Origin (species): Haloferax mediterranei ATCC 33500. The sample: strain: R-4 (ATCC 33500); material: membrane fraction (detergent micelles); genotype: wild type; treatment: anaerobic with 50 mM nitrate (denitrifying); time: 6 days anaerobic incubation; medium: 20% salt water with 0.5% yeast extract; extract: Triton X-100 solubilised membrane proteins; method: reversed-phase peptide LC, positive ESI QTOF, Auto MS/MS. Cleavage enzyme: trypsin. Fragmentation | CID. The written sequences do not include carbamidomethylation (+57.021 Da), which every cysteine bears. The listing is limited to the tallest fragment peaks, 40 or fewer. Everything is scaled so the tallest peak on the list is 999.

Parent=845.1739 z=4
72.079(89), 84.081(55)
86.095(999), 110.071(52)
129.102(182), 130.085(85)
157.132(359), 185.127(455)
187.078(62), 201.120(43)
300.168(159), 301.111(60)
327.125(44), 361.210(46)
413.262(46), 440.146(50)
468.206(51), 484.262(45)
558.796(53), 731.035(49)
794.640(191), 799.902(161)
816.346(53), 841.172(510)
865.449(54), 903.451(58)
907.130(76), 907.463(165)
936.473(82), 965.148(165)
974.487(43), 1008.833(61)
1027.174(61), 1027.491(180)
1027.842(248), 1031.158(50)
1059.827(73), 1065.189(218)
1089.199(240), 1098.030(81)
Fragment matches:
y3 361.210
y9++ 558.796
y15++ 903.451
y18++ 1098.030
y23+++ 907.130
y25+++ 965.148
y27+++ 1027.174
y28+++ 1065.189
b2 185.127
y1-H2O 129.102
y1-NH3 130.085
b5-NH3 468.206
a2 157.132
NGE internal 301.111
V immonium 72.079
K-NH3 immonium 84.081
L/I immonium 86.095
y23+++ 13C 907.463
Ranking:
1. IANGESSPVTVKPYELEQFGDLERDEIVDK [0.90]
Chemical formula: C148H233N37O53 | Error: -0.3 ppm | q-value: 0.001 | Species: Haloferax mediterranei | Neutral mass: 3376.666 Da | Order not shown by the fragments: I1-A2, G4-E5, P8-K12, P13-E15, L16-D21, L22-I27, V28-K30